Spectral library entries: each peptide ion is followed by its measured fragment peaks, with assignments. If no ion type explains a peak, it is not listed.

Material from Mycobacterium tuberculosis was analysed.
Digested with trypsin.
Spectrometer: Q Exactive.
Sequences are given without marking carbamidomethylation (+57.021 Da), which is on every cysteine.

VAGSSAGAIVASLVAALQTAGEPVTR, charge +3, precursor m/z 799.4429
x=143.118 y=158 "a2"
x=171.113 y=248 "b2"
x=175.118 y=205 "y1"
x=197.129 y=95 "int PV"
x=201.123 y=78 "int SL"
x=228.132 y=111 "b3"
x=242.147 y=223 "int LQ"
x=276.169 y=106 "y2"
x=455.264 y=150 "y4-NH3"
x=472.290 y=999 "y4"
x=601.320 y=162 "y5"
x=658.352 y=828 "y6"
x=714.370 y=254 "b9"
x=729.384 y=604 "y7"
x=813.434 y=92 "b10"
x=830.437 y=722 "y8"
x=941.476 y=113 "y9-NH3"
x=953.503 y=236 "b12-H2O"
x=958.481 y=588 "y9"
x=971.514 y=92 "b12"
x=1066.587 y=154 "b13-H2O"
x=1071.578 y=292 "y10"
x=1142.613 y=233 "y11"
x=1213.666 y=201 "y12"
Probability correct: 0.99

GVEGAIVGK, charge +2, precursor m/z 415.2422
x=129.102 y=999 "a2"
x=130.086 y=68 "y1-NH3"
x=147.113 y=152 "y1"
x=157.097 y=271 "b2"
x=186.122 y=119 "y2-H2O"
x=204.136 y=343 "y2"
x=258.107 y=76 "int EGA"
x=303.202 y=282 "y3"
x=544.344 y=158 "y6"
x=673.382 y=170 "y7"
Probability correct: 0.99

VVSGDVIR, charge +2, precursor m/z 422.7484
x=171.149 y=732 "a2"
x=175.118 y=422 "y1"
x=199.147 y=125 "b2"
x=387.278 y=224 "y3"
x=559.318 y=148 "y5"
x=646.346 y=999 "y6"
Probability correct: 0.99

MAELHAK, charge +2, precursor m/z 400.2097
x=104.053 y=999 "immonium M"
x=110.072 y=854 "immonium H"
x=129.102 y=477 "y1-H2O"
x=175.091 y=426 "a2"
x=203.085 y=291 "b2"
x=218.151 y=177 "y2"
x=355.209 y=310 "y3"
x=362.180 y=209 "int ELH-H2O"
x=380.193 y=256 "int ELH"
x=597.336 y=237 "y5"
x=668.365 y=779 "y6"
Probability correct: 0.95

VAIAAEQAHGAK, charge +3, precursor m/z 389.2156
x=110.071 y=247 "immonium H"
x=129.102 y=766 "y1-H2O"
x=130.086 y=378 "y1-NH3"
x=143.118 y=999 "a2"
x=147.113 y=782 "y1"
x=171.113 y=749 "b2"
x=275.171 y=590 "y3"
x=412.232 y=515 "y4"
x=740.374 y=571 "y7"
x=882.442 y=766 "y9"
Probability correct: 0.99